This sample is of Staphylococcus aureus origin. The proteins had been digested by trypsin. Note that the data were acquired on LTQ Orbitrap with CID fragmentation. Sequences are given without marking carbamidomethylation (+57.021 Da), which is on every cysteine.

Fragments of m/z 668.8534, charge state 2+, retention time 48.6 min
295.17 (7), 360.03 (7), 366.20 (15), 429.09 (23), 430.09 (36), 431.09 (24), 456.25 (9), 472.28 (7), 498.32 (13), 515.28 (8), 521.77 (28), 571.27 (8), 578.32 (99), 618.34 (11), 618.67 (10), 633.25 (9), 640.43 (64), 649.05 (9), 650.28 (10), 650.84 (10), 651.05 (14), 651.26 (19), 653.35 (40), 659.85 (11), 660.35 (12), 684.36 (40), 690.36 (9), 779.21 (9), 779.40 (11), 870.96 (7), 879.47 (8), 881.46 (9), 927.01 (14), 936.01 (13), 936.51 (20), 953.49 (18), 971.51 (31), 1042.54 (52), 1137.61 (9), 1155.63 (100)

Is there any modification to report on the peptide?
No modifications to list.

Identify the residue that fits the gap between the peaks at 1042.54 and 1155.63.
Measured gap 113.09 versus residue mass 113.08: a match to leucine or isoleucine (L/I).

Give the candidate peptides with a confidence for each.
* AAAELDISTVAIY (prob. 0.99)

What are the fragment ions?
  1155.63 b12
  1042.54 b11
  684.36 b7
  653.35 y6
  971.51 b10
  953.49 b10-H2O
  366.20 y3
  660.35 p-H2O++ isotope
  659.85 p-H2O++
  1137.61 b12-H2O
  456.25 b5
  881.46 y8
  571.27 b6
  295.17 y2

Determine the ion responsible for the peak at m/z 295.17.
You are looking at y2 at m/z 295.17, which corresponds to the last 2 residues (IY), charge 1+.

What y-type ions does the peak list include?
y2, y3, y6 and y8.

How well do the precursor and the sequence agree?
The calculated m/z comes out at 668.8534, for an error of 0.0 ppm.